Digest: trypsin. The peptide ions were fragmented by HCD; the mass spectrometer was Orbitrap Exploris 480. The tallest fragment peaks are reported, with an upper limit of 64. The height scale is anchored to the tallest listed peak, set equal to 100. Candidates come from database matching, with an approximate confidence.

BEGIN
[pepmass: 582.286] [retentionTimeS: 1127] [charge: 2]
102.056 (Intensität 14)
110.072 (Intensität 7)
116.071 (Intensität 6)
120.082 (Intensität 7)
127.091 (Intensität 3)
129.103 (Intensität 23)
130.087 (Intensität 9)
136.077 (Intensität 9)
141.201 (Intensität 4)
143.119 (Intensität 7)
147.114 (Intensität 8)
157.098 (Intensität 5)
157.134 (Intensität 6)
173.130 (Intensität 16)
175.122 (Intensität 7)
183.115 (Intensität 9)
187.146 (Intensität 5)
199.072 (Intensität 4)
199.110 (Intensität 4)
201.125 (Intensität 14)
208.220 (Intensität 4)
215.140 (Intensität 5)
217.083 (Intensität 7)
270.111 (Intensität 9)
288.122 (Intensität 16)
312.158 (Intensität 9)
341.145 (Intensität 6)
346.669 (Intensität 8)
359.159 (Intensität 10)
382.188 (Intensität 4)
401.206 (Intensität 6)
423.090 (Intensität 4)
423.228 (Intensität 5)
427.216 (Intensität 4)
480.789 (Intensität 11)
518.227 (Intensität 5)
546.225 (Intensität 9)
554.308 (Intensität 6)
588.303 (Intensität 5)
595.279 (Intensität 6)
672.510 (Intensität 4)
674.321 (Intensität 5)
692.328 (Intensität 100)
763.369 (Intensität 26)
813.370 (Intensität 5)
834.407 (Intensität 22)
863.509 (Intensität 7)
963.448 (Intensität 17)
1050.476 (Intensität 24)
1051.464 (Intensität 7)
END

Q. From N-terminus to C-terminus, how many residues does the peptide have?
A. 11 amino acid residues.

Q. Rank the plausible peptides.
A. LSEAAPGDFEK (confident)

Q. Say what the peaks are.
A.
692.328 y6+
763.369 y7+
1050.476 y10+
129.103 y1-H2O+
834.407 y8+
963.448 y9+
173.130 a2+
288.122 internal SEA
102.056 imm. E
201.125 b2+
359.159 internal SEAA
546.225 internal PGDFE
130.087 y1-NH3+
312.158 b3-H2O+
270.111 internal PGD
183.115 b2-H2O+
147.114 y1+
346.669 y6++
120.082 imm. F
217.083 internal SE
595.279 y5+
401.206 b4+
423.228 y3+
674.321 y6-H2O+
199.072 internal SE-H2O
382.188 y7++